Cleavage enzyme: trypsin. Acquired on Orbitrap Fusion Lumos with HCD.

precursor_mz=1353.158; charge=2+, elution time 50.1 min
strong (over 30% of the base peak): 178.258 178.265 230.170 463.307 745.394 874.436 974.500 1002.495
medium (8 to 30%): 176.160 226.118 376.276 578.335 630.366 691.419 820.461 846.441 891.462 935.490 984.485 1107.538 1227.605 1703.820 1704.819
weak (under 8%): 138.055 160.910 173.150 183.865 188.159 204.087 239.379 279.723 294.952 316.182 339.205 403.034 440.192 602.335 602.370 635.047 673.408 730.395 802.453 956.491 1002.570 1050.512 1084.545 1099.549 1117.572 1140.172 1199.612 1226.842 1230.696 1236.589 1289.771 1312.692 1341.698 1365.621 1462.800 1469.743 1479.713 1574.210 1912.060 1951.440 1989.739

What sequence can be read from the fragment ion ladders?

The precursor's neutral mass is 2704.301 Da, given m/z 1353.158 and charge 2+.

y series, read from the C-terminus, starting from water plus a proton (19.018):
y1 376.276: +357.258 = K(+229.16)
y2 463.307: +87.031 = S
y3 578.335: +115.028 = D
y4 691.419: +113.084 = L/I
y5 820.461: +129.042 = E
y6 935.490: +115.029 = D
y7 1050.512: +115.022 = D
y8 1107.538: +57.026 = G
y9 1236.589: +129.051 = E
y10 1365.621: +129.032 = E
y ion 1703.820: +338.199 = a gap (residues unknown)
Subtracting the last y ion from MH+: 1001.49 = a gap (residues unknown)

For the b series, read from the N-terminus and start from a proton (1.007):
b ion 630.366: +629.359 = a gap (residues unknown)
b ion 745.394: +115.028 = D
b ion 874.436: +129.042 = E
b ion 1002.495: +128.059 = Q
b ion 1099.549: +97.054 = P
b ion 1227.605: +128.056 = Q
b ion 1469.743: +242.138 = possibly E + L/I

Across the two ladders, b 1227.605 to the complement of y 1365.621: 113.09 = L/I

That gives (629.359 Da)DEQPQLEEGDDELDSK[+229.1629]; these steps do not settle the rest. Any L could be I.

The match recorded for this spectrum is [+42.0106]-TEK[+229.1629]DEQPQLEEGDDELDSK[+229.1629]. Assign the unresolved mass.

629.359: [+42.0106]-TEK[+229.1629], 629.359 by calculation
Its calculated mass is 2704.297 Da, and the precursor gives 2704.301.

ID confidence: near certain, 99%
Peak annotations: y1 = 376.276; y2 = 463.307; y3 = 578.335; y4 = 691.419; y5 = 820.461; y6 = 935.490; y7 = 1050.512; y8 = 1107.538; y9 = 1236.589; y10 = 1365.621; y13 = 1703.820; b3 = 630.366; b4 = 745.394; b5 = 874.436; b6 = 1002.495; b7 = 1099.549; b8 = 1227.605; b10 = 1469.743; y4-H2O = 673.408; y5-H2O = 802.453; b6-H2O = 984.485; a3 = 602.370; a5 = 846.441; a6 = 974.500; a8 = 1199.612; int. QP = 226.118; int. PQL = 339.205; int. EK[+229.1629]D = 602.335; int. K[+229.1629]DEQ = 730.395; intact tag = 230.170; y13 M+1 = 1704.819